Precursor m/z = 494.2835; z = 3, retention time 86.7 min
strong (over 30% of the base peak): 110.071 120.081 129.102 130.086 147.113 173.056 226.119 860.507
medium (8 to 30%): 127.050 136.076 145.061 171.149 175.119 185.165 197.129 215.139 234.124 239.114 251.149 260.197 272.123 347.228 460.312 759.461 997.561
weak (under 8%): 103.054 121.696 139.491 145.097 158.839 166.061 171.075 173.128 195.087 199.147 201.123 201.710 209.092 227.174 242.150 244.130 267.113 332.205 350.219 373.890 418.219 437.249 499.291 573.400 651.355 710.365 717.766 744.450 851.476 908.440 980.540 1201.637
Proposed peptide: DGVVIHTGEILSLK (prob. 0.99)
Elemental formula: C66H113N17O21
Calculated mass: 1479.8297 Da
Intensity explained: 60%
Observed mass: 1479.829 Da
Order not shown by the fragments: D1-G2, V4-I5, G8-E9
Fragment ions: 110.071 H immonium, 129.102 y1-H2O, 147.113 y1, 130.086 y1-NH3, 860.507 y8, 173.056 b2, 251.149 int(IH), 145.061 a2, 239.114 int(HT), 347.228 y3, 260.197 y2, 460.312 y4, 759.461 y7, 272.123 b3, 997.561 y9, 350.219 int(VIH), 201.123 int(LS), 499.291 y9²⁺, 173.128 int(LS-CO), 980.540 y9-NH3, 244.130 a3, 908.440 b9, 573.400 y5, 227.174 int(IL)

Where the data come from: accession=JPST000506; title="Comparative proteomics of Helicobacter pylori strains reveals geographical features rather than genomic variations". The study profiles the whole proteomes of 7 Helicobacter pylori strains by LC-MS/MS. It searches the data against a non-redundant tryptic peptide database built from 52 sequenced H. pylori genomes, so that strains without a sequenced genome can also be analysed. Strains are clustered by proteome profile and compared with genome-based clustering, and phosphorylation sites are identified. Conditions of this sample: organism: Helicobacter pylori. Peptides were produced with trypsin as the protease.